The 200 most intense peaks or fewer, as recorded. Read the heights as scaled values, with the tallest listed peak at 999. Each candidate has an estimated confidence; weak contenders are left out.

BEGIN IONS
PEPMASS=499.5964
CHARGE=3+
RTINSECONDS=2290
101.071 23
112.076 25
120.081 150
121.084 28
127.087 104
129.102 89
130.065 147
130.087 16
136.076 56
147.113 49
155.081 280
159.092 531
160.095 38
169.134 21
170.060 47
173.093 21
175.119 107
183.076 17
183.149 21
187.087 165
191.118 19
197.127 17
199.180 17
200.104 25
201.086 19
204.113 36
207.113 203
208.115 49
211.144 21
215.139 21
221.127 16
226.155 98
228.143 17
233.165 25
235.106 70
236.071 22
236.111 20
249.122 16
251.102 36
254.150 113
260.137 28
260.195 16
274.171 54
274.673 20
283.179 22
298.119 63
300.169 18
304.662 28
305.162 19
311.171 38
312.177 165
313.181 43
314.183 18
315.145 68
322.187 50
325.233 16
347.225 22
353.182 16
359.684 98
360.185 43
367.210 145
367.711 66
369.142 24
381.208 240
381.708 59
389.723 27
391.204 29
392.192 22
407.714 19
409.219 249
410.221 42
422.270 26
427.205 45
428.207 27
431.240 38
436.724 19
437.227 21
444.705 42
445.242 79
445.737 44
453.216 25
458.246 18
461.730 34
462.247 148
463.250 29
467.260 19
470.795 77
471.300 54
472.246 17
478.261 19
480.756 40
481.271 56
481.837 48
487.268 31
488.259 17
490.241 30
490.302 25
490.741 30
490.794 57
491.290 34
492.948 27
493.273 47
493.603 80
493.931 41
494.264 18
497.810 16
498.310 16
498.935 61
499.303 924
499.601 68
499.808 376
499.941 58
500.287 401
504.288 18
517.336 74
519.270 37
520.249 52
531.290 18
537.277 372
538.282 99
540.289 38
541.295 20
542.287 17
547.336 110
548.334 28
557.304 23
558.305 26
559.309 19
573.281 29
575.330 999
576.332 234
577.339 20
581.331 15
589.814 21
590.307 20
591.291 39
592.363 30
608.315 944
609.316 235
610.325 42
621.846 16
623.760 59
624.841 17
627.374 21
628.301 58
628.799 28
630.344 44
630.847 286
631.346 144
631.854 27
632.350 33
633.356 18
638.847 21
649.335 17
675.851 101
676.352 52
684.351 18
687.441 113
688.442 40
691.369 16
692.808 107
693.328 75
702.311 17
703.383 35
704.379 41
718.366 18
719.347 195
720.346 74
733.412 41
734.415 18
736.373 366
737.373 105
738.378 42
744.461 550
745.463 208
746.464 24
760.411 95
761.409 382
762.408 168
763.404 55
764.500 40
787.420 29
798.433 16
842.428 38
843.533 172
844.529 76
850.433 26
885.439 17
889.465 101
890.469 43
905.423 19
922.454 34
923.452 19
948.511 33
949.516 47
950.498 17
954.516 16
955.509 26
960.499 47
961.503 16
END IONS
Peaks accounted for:
y1 +R 175.119
y2 +F 322.187
y3 +S 409.219
y4 +Q 537.277
y5 +A 608.315
y5++ 304.662
y6 +Q 736.373
y7 +W 922.454
y7++ 461.730
b2 +AR 228.143
b4 +SF 462.247
b5 +L 575.330
b6 +W 761.409
b6++ 381.208
b7 +Q 889.465
b7++ 445.242
b8 +A 960.499
b8++ 480.756
y3-NH3 392.192
y4-H2O 519.270
y4-NH3 520.249
y4-H2O++ 260.137
y5-H2O 590.307
y5-NH3 591.291
y6-H2O 718.366
y6-NH3 719.347
y6-H2O++ 359.684
y7-NH3 905.423
y7-NH3++ 453.216
b5-NH3 558.305
b7-NH3++ 436.724
b8-NH3++ 472.246
a5 547.336
a6 733.412
int. QA 200.104
int. SF-CO 207.113
int. SF 235.106
int. LW 300.169
int. WQ 315.145
immonium Q 101.071
immonium F 120.081
immonium W 159.092
immonium F isotope 121.084
immonium W isotope 160.095
int. SF-CO isotope 208.115
int. SF isotope 236.111
y5++ isotope 305.162
y6-H2O++ isotope 360.185
b6++ isotope 381.708
y3 isotope 410.221
b7-NH3++ isotope 437.227
b4 isotope 463.250
y4 isotope 538.282
a5 isotope 548.334
b5-NH3 isotope 559.309
b5 isotope 576.332
b5 2nd isotope 577.339
y5 isotope 609.316
y6-NH3 isotope 720.346
a6 isotope 734.415
y6 isotope 737.373
y6 2nd isotope 738.378
b6 isotope 762.408
b6 2nd isotope 763.404
b7 isotope 890.469
y7 isotope 923.452
b8 isotope 961.503
Rank 1: ARSFLWQAQSFR
Match probability: 99%
Elemental formula: C69H101N21O17
Backbone bonds with an ion: 9 of 11
Order not shown by the fragments: A1-R2, S3-F4

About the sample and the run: Sample details: run type: standard. Fragmented using HCD. These are synthetic peptides, not a digest.